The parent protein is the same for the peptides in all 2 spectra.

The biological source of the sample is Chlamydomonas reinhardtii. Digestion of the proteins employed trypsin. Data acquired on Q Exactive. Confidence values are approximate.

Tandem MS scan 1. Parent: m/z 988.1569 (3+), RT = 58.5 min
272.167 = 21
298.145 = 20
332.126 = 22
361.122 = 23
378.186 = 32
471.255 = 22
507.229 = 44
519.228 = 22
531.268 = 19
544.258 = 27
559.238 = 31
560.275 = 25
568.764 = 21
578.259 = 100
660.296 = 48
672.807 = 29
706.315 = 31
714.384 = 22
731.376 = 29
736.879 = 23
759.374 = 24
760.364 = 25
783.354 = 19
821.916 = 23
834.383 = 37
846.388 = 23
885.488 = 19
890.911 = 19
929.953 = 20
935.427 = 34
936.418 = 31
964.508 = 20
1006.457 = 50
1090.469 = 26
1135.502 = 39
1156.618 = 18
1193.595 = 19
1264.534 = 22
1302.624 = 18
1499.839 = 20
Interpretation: AMESGALVSDEIVIGLIEEATQQAEC(+57.02)AK, probability 99%
Explained peaks: 578.259 -> y5; 1006.457 -> y9; 660.296 -> b7; 507.229 -> y4; 1135.502 -> y10; 834.383 -> y7; 935.427 -> y8; 378.186 -> y3; 706.315 -> y6; 731.376 -> a8; 1090.469 -> b11; 759.374 -> b8; 846.388 -> b9; 821.916 -> y15-H2O^2; 1264.534 -> y11; 332.126 -> b3; 1302.624 -> b13

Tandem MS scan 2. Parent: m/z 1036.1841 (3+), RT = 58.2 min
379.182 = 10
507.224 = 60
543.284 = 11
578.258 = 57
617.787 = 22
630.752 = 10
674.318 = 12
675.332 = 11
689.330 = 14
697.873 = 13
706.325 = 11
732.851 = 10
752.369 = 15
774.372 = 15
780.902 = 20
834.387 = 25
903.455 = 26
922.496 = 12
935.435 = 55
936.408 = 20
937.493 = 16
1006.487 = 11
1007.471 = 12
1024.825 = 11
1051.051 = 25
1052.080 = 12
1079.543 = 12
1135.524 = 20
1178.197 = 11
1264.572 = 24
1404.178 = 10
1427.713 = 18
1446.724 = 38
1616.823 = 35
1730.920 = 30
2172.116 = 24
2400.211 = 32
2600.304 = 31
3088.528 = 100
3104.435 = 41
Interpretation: KAM(+15.99)ESGALVSDEIVIGLIEEATQQAEC(+57.02)AK, probability 99%
Explained peaks: 507.224 -> y4; 578.258 -> y5; 935.435 -> y8; 1446.724 -> b14; 1616.823 -> b16; 2600.304 -> b25; 903.455 -> b9; 834.387 -> y7; 1051.051 -> b20^2; 1264.572 -> y11; 2172.116 -> b21; 617.787 -> b12^2; 1135.524 -> y10; 774.372 -> y14^2; 689.330 -> y12^2; 674.318 -> b13^2; 706.325 -> y6

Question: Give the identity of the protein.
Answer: adenylate kinase (CHLRE_12g557600v5, A0A2K3D5Q3).

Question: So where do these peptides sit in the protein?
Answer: KAMESGALVSDEIVIGLIEEATQQAECAK (79-107), AMESGALVSDEIVIGLIEEATQQAECAK (80-107).

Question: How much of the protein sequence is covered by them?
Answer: 29 of 240 residues, which is 12%.